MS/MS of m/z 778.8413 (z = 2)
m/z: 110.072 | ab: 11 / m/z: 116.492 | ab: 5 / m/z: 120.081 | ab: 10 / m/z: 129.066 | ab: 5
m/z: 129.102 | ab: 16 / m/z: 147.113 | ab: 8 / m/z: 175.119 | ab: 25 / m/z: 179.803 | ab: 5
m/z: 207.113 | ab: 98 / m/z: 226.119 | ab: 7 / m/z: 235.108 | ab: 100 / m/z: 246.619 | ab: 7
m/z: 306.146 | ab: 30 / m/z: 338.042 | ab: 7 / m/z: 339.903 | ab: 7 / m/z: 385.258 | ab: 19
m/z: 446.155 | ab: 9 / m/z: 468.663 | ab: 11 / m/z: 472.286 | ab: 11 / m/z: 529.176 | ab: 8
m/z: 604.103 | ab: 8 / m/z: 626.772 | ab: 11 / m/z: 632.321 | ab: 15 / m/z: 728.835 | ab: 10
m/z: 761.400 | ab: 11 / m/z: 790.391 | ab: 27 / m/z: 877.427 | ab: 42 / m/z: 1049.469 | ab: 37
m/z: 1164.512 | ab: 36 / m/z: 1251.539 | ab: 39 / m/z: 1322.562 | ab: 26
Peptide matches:
1. SFASDGDSGTC[Carbamidomethyl]SPLR 99%
Mods: carbamidomethylation on C11; Theoretical neutral mass: 1555.6573 Da; Precursor error: +6.9 ppm; Intensity explained: 78%; From protein: Alpha-adducin (Add1, Q9QYC0); Taxon: Mus musculus; Termini: one end was not made by the enzyme; Stretches of unproven order: S1-F2, G6-D7, G9-T10, P13-L14
Assigned peaks:
m/z 120.081: imm F
m/z 175.119: y1
m/z 207.113: a2
m/z 235.108: b2
m/z 306.146: b3
m/z 385.258: y3
m/z 472.286: y4
m/z 632.321: y5
m/z 790.391: y7
m/z 877.427: y8
m/z 1049.469: y10
m/z 1164.512: y11
m/z 1251.539: y12
m/z 1322.562: y13

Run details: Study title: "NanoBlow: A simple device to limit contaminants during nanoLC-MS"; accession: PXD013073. The sample originates from Mus musculus. Digestion of the proteins employed trypsin. Instrument used: Q Exactive. Fragmentation used: HCD.